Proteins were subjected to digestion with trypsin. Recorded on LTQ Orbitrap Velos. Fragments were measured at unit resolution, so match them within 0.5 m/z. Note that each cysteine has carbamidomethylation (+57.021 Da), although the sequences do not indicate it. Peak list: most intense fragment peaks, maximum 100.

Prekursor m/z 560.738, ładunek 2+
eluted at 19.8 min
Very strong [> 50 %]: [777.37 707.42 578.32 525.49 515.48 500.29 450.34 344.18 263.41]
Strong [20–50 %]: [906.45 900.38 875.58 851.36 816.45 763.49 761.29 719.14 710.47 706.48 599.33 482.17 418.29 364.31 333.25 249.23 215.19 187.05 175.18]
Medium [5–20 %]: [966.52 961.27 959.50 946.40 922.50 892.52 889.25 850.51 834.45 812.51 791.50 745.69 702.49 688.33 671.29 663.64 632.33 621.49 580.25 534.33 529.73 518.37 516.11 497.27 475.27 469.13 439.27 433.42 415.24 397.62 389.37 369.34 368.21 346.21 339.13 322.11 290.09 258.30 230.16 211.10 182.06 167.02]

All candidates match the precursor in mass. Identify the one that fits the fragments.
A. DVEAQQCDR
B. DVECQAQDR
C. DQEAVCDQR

Answer: A
Matched b and y fragment ions: 13 for A, 10 for B and 7 for C.

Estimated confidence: 0.90
Interpreted peaks: y4 = 578.32; y6 = 777.37; y3 = 450.34; b3 = 344.18; b2 = 215.19; y5 = 706.48; y7 = 906.45; a2 = 187.05; y1 = 175.18; y2 or y4^2+ = 290.09; y5-H2O = 688.33; b6 = 671.29; y6^2+ = 389.37; b8 = 946.40; b4 = 415.24